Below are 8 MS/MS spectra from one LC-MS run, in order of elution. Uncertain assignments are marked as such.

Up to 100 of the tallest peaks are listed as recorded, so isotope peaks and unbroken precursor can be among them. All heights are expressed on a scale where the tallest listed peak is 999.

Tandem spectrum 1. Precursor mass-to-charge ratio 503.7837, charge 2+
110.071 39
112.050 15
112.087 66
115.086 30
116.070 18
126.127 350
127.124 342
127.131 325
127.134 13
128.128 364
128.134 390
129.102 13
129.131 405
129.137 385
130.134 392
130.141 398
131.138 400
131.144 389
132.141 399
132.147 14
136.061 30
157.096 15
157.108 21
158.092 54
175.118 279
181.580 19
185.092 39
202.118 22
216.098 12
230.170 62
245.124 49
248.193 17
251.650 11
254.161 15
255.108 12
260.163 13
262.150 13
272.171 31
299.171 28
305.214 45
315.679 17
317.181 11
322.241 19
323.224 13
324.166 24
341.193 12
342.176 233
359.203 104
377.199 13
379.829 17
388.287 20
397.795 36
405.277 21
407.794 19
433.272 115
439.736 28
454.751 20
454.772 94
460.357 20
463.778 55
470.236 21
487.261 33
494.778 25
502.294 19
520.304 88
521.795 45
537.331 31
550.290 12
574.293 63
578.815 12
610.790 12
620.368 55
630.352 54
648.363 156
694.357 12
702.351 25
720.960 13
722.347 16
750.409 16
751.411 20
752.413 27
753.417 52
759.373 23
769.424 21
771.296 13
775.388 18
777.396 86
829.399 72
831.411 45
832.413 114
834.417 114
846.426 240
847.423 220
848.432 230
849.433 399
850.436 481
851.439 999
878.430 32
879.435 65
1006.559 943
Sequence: none found
Neutral mass: 1005.553 Da

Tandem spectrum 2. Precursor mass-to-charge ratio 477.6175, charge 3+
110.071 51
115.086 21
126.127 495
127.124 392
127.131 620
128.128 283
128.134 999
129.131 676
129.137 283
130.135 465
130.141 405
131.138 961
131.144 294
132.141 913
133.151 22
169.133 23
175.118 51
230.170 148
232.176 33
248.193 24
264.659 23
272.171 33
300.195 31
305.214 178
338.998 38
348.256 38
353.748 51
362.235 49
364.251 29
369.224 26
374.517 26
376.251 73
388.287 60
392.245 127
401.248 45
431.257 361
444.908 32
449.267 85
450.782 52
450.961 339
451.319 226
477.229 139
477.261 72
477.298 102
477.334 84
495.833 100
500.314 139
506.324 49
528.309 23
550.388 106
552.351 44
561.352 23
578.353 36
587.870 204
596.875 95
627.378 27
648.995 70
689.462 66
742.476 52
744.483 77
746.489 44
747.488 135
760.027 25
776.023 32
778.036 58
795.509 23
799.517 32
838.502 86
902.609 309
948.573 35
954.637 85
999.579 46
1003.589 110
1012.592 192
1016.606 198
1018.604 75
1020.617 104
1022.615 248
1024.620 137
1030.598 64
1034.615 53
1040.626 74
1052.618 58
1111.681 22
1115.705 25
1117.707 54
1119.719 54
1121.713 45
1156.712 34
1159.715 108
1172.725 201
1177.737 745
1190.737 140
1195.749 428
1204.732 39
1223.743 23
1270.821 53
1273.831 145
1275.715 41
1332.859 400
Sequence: [TMTpro]-GS[Phospho]PVRVK[TMTpro] [strong]
Source protein: Ubiquitin carboxyl-terminal hydrolase 39 (Usp39, Q3TIX9); Protein's organism: Mus musculus; Neutral mass: 1429.831 Da
Peaks accounted for:
- 128.134: tag reporter
- 131.138: tag reporter
- 132.141: tag reporter
- 129.131: tag reporter
- 127.131: tag reporter
- 126.127: tag reporter
- 130.135: tag reporter
- 130.141: tag reporter
- 127.124: tag reporter
- 431.257: b2-H3PO4+
- 902.609: y5+
- 131.144: tag reporter
- 129.137: tag reporter
- 128.128: tag reporter
- 451.319: y1+
- 305.214: cleaved tag
- 392.245: b5-H3PO4++
- 550.388: y2+
- 689.462: y3-NH3+
- 353.748: y3++
- 362.235: b1+
- 627.378: b4-H3PO4+
- 528.309: b3-H3PO4+
- 133.151: tag reporter

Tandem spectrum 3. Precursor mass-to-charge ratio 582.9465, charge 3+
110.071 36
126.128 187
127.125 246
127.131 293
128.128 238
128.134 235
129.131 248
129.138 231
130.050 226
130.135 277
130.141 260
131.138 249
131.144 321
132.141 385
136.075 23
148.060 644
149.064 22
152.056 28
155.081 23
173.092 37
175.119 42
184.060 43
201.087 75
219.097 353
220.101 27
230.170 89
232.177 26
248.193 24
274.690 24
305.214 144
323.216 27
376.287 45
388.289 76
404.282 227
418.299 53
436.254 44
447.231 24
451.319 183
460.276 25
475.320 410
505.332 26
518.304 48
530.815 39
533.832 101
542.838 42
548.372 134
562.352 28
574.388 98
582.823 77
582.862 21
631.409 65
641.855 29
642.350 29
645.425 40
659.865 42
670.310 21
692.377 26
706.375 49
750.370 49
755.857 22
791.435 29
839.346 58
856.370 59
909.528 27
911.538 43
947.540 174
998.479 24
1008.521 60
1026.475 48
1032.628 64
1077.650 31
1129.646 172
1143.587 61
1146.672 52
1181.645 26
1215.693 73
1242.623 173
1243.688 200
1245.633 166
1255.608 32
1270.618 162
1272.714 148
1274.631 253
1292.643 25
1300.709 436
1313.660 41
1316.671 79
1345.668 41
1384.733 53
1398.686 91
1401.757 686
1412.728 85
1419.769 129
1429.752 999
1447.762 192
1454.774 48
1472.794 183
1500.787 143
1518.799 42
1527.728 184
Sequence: not identified
Neutral mass: 1745.818 Da

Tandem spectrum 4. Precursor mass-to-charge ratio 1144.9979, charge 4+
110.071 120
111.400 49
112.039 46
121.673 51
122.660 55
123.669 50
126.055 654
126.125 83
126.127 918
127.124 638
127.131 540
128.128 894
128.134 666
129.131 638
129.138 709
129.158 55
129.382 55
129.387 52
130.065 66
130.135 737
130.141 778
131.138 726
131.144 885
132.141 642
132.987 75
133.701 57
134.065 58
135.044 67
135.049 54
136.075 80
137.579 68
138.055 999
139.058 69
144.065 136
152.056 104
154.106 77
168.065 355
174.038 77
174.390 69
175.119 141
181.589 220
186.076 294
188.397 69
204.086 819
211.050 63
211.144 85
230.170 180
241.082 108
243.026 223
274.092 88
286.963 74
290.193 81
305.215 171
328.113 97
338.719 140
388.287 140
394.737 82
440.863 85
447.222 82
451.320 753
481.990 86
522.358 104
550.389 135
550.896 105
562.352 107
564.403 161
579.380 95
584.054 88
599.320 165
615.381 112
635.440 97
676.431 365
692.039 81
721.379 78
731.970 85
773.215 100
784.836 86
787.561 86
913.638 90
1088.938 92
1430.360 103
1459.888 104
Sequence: no peptide assigned
Neutral mass: 4575.962 Da

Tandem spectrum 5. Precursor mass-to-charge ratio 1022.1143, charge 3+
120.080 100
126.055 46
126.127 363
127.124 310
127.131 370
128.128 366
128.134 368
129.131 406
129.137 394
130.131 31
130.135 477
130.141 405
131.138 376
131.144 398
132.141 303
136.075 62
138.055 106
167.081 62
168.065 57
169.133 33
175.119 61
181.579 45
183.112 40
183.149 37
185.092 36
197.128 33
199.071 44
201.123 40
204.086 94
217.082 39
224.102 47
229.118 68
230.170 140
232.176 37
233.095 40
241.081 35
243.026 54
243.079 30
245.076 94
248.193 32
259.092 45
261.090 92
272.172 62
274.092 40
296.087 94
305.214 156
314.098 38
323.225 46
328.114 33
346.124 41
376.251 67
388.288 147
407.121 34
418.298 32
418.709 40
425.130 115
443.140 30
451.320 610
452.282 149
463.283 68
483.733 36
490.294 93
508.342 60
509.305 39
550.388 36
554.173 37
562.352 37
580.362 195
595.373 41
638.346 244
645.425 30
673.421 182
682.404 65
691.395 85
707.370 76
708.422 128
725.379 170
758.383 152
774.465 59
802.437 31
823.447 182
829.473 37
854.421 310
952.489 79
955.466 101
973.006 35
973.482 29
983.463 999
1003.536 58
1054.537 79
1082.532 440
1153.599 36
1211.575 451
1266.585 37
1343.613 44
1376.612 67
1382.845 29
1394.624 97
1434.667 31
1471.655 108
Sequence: no reliable match
Neutral mass: 3063.321 Da

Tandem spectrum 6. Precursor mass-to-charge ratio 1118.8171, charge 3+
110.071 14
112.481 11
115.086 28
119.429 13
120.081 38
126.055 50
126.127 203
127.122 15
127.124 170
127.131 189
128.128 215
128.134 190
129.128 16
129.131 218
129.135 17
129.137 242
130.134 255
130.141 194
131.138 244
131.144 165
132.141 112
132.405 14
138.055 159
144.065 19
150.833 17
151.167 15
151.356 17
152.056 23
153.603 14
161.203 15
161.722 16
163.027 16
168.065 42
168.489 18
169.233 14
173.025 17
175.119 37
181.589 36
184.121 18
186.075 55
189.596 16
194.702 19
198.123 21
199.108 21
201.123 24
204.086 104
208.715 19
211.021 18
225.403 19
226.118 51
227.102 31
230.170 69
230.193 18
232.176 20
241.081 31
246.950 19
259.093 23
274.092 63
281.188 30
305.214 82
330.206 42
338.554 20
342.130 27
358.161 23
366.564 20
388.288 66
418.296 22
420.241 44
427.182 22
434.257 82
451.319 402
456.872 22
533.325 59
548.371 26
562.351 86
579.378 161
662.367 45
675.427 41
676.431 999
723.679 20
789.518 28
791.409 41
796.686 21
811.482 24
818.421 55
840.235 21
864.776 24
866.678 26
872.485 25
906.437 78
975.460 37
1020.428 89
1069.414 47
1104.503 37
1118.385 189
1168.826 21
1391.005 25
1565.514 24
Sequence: no confident match
Neutral mass: 3353.429 Da

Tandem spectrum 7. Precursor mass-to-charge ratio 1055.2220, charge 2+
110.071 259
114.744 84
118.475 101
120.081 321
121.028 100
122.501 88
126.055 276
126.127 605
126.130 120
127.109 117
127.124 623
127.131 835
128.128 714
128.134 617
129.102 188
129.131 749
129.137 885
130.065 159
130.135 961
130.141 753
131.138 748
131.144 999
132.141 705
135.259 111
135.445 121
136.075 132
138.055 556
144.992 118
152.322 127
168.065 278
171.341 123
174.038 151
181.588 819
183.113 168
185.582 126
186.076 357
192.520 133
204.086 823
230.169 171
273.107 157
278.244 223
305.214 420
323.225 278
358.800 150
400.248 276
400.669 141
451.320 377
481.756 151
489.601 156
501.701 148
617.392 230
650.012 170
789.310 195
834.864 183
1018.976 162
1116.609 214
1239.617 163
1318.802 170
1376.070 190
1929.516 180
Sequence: no confident match
Neutral mass: 2108.429 Da

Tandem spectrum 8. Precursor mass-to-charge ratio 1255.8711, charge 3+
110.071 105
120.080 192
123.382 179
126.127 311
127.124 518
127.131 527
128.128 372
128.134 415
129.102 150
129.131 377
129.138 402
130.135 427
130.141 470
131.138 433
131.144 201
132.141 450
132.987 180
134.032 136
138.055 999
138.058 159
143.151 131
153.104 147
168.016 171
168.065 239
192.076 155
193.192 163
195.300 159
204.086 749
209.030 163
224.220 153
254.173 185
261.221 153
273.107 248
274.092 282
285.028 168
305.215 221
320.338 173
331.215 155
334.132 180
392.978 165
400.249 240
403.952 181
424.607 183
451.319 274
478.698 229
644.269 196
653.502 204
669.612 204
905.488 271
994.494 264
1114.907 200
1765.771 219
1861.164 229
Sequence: unassigned
Neutral mass: 3764.591 Da

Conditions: The biological source of the sample is Mus musculus. Sample conditions: material: chondrocytes; extract: phosphopeptide enriched (Fe-NTA); fraction: 04. Proteins were digested with trypsin. Instrument of acquisition: Orbitrap Fusion Lumos.